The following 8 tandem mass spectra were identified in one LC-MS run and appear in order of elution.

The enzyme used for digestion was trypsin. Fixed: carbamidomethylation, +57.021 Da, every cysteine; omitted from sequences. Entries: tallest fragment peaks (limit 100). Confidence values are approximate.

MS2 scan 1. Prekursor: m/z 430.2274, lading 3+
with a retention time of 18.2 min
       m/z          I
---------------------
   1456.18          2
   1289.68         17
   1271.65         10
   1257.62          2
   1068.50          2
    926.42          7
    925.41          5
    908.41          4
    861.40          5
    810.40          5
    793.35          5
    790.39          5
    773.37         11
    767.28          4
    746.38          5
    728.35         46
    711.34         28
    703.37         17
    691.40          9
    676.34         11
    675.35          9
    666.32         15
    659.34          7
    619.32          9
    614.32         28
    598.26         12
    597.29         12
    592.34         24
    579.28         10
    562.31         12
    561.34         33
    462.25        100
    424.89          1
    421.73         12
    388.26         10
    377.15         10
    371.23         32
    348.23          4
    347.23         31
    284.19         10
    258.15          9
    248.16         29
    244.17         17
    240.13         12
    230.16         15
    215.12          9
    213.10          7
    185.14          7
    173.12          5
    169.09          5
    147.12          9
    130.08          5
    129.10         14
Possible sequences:
  KELQDNVDVTK (prob. 0.99)
Peak identities: 129.10 is y1-H2O, 130.08 is y1-NH3, 147.12 is y1, 230.16 is a2, 240.13 is b2-H2O, 248.16 is y2, 258.15 is b2, 347.23 is y3, 348.23 is y3 isotope, 371.23 is b3, 462.25 is y4, 561.34 is y5, 597.29 is b5-NH3, 614.32 is b5, 675.35 is y6, 711.34 is b6-NH3, 728.35 is b6, 773.37 is y7-NH3, 790.39 is y7, 810.40 is b7-NH3, 925.41 is b8-NH3

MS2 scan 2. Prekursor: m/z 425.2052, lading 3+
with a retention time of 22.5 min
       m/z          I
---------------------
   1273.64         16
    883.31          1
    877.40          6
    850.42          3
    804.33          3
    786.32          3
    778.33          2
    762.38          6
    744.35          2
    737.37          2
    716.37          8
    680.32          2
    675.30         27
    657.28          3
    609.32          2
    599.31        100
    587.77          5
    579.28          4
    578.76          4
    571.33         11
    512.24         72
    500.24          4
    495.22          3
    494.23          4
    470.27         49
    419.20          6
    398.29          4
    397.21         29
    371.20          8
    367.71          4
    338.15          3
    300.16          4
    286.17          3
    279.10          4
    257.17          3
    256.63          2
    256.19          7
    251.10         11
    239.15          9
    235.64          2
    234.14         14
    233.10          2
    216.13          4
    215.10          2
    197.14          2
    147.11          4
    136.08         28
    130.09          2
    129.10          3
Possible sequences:
  VRVDEYDYSK (prob. 0.90)
Peak identities: 129.10 is y1-H2O, 130.09 is y1-NH3, 136.08 is immonium Y, 147.11 is y1, 215.10 is internal VD, 216.13 is y2-H2O, 234.14 is y2, 235.64 is b4++, 239.15 is b2-NH3, 251.10 is internal YS, 256.19 is b2, 256.63 is y4++, 279.10 is internal YD, 300.16 is b5++, 338.15 is y5++, 371.20 is internal RVD, 397.21 is y3, 419.20 is prec-H2O+++, 470.27 is b4, 494.23 is y4-H2O, 495.22 is y4-NH3, 500.24 is internal RVDE, 512.24 is y4, 571.33 is a5, 578.76 is y9-H2O++, 579.28 is y9-NH3++, 587.77 is y9++, 599.31 is b5, 657.28 is y5-H2O, 675.30 is y5, 744.35 is b6-H2O, 762.38 is b6, 786.32 is y6-H2O, 804.33 is y6, 877.40 is b7

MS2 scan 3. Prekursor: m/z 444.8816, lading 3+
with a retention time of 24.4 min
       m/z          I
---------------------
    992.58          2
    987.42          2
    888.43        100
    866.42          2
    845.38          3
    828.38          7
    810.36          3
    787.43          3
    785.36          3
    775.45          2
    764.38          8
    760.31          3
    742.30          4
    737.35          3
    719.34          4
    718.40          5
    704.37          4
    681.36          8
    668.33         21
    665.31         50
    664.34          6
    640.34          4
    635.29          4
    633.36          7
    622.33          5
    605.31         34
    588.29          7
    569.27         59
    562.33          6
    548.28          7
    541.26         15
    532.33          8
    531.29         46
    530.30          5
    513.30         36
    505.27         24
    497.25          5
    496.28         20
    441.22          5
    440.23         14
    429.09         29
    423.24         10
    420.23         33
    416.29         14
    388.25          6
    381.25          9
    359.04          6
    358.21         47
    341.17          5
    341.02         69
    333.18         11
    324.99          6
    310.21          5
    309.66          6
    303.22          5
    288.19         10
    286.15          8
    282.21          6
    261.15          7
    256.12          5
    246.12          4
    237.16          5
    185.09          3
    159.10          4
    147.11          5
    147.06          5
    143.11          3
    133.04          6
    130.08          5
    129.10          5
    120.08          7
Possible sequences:
  REPGEVCFPGGK (prob. 0.99)
Peak identities: 120.08 is immonium F, 129.10 is y1-H2O, 130.08 is y1-NH3, 133.04 is immonium C(cam), 147.11 is y1, 261.15 is y3, 286.15 is b2, 341.17 is y4-NH3, 358.21 is y4, 440.23 is b4, 505.27 is y5, 569.27 is b5, 640.34 is a6, 665.31 is y6, 668.33 is b6, 764.38 is y7, 810.36 is b7-H2O, 828.38 is b7

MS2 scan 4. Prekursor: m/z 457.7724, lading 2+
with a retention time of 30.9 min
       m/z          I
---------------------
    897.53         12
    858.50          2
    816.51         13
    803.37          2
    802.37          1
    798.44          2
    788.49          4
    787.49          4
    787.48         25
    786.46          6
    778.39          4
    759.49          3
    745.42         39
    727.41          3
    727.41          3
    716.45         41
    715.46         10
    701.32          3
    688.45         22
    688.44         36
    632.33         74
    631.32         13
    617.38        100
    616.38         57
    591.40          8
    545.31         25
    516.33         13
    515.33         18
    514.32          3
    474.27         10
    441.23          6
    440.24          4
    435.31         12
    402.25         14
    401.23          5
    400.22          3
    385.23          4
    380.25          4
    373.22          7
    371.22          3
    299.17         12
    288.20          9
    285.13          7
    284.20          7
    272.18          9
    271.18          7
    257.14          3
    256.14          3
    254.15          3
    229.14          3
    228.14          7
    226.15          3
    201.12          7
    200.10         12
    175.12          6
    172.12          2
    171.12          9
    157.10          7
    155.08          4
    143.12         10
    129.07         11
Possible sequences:
  GAAVTLNIR (prob. 0.99)
Peak identities: 129.07 is b2, 175.12 is y1, 200.10 is b3, 271.18 is y2-NH3, 288.20 is y2, 299.17 is b4, 385.23 is y3-NH3, 400.22 is b5, 402.25 is y3, 515.33 is y4, 616.38 is y5, 715.46 is y6

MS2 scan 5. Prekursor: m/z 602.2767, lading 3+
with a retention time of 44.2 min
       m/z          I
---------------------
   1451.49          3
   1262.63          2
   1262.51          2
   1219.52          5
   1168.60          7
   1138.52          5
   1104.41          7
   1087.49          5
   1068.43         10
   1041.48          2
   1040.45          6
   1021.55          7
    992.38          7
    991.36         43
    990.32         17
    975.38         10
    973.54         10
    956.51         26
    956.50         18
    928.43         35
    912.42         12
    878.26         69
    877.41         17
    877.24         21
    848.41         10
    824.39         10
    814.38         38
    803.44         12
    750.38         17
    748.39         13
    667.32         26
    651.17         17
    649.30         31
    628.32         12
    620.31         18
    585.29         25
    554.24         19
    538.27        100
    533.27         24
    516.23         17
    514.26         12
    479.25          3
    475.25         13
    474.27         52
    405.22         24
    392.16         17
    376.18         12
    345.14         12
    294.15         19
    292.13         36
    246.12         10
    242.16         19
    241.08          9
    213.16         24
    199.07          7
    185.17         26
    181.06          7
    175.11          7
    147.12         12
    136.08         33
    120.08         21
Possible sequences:
  YQLQSQENFEPFM[Oxidation]K (prob. 0.99)
Peak identities: 120.08 is immonium F, 136.08 is immonium Y, 147.12 is y1, 292.13 is b2, 294.15 is y2, 345.14 is internal SQE, 405.22 is b3, 533.27 is b4, 538.27 is y4, 620.31 is b5, 649.30 is y5-H2O, 667.32 is y5, 748.39 is b6, 750.38 is y6-CH4SO, 814.38 is y6, 877.41 is b7, 928.43 is y7, 1040.45 is y8-NH3, 1138.52 is b9

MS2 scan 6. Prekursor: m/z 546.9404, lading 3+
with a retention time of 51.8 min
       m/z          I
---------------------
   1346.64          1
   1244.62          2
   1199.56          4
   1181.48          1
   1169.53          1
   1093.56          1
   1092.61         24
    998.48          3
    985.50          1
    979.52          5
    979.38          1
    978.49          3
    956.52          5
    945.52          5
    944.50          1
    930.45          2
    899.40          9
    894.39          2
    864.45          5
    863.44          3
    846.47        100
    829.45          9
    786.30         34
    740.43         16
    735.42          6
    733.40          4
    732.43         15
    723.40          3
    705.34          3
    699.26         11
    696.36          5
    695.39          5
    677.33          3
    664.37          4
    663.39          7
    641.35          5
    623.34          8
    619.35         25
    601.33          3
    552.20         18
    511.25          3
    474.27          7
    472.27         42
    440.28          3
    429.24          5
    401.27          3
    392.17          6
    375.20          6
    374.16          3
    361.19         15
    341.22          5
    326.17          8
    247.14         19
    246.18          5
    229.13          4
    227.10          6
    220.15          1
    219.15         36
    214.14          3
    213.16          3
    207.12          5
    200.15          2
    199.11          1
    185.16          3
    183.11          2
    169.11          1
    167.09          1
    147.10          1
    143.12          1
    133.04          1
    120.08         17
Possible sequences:
  VIQVSNVLSFCGCR (prob. 0.99)
Peak identities: 120.08 is immonium F, 133.04 is immonium C(cam), 185.16 is a2, 213.16 is b2, 341.22 is b3, 374.16 is y3-H2O, 392.17 is y3, 440.28 is b4, 552.20 is y4, 623.34 is b6-H2O, 641.35 is b6, 699.26 is y5, 705.34 is y12-NH3++, 723.40 is b7-NH3, 740.43 is b7, 786.30 is y6, 899.40 is y7, 998.48 is y8, 1181.48 is y10-H2O, 1199.56 is y10
Another precursor seems to contribute: FVNLFPEVK/2 at m/z 546.81, with 246.18 is y2, 247.14 is b2, 361.19 is b3, 472.27 is y4, 474.27 is b4, 619.35 is y5, 732.43 is y6, 846.47 is y7

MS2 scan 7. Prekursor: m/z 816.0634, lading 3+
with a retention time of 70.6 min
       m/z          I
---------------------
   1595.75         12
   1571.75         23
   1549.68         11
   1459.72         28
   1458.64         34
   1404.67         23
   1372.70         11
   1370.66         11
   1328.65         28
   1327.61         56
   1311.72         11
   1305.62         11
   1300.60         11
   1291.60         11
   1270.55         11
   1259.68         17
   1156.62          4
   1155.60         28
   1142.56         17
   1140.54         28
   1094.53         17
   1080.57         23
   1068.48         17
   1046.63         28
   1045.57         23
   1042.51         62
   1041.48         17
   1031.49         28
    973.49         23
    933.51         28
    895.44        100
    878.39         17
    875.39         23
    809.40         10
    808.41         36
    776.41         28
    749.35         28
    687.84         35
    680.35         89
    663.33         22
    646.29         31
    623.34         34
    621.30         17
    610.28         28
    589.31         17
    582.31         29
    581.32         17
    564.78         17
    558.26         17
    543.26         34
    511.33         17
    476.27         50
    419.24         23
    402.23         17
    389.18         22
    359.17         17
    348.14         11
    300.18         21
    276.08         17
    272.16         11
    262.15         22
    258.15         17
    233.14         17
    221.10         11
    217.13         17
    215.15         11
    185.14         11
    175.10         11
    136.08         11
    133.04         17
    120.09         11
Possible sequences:
  YPSYVQHIMGDIFSQGFGPFR (prob. 0.90)
Peak identities: 136.08 is a1, 233.14 is a2, 348.14 is b3, 359.17 is internal GFGP, 402.23 is y3-NH3, 419.24 is y3, 476.27 is y4, 610.28 is b5, 623.34 is y5, 646.29 is b11++, 663.33 is y6-NH3, 680.35 is y6, 808.41 is y7, 875.39 is b7, 878.39 is y8-NH3, 895.44 is y8, 1041.48 is y18-NH3++, 1042.51 is y9, 1155.60 is y10, 1156.62 is y10 isotope, 1291.60 is b11, 1327.61 is y12, 1404.67 is b12, 1458.64 is y13, 1571.75 is y14

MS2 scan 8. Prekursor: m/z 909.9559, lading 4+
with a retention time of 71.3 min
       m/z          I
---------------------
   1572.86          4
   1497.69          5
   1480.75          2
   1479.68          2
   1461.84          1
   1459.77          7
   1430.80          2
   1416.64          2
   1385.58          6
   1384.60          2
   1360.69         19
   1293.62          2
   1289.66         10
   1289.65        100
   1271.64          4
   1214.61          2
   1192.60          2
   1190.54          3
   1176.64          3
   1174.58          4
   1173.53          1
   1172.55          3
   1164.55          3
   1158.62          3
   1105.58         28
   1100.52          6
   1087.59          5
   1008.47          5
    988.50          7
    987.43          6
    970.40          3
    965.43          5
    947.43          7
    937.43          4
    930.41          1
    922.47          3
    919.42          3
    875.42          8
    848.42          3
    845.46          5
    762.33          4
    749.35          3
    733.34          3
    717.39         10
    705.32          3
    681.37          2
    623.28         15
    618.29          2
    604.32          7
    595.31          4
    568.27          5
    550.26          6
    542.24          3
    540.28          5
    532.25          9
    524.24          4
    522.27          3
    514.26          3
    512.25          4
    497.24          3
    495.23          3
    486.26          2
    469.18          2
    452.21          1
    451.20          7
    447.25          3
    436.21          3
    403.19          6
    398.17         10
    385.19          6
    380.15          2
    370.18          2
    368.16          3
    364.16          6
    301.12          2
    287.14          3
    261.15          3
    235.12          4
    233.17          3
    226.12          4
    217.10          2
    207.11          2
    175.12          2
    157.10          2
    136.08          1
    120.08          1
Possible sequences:
  FSFSVPDGQPQPSNSGVYGILVAPSPYQLCAVVR (prob. 0.90)
Peak identities: 120.08 is immonium F, 136.08 is immonium Y, 175.12 is y1, 207.11 is a2, 217.10 is b2-H2O, 364.16 is b3-H2O, 398.17 is internal PDGQ, 451.20 is b4-H2O, 524.24 is internal PQPSN, 540.28 is a5, 550.26 is b5-H2O, 568.27 is b5, 604.32 is y5, 623.28 is internal PDGQPQ, 717.39 is y6, 762.33 is b7-H2O, 845.46 is y7, 937.43 is a9, 947.43 is b9-H2O, 965.43 is b9, 1105.58 is y9, 1172.55 is b11-H2O, 1173.53 is b11-NH3, 1174.58 is y10-H2O, 1190.54 is b11, 1192.60 is y10, 1271.64 is y11-H2O, 1289.66 is y11, 1360.69 is y12, 1459.77 is y13, 1572.86 is y14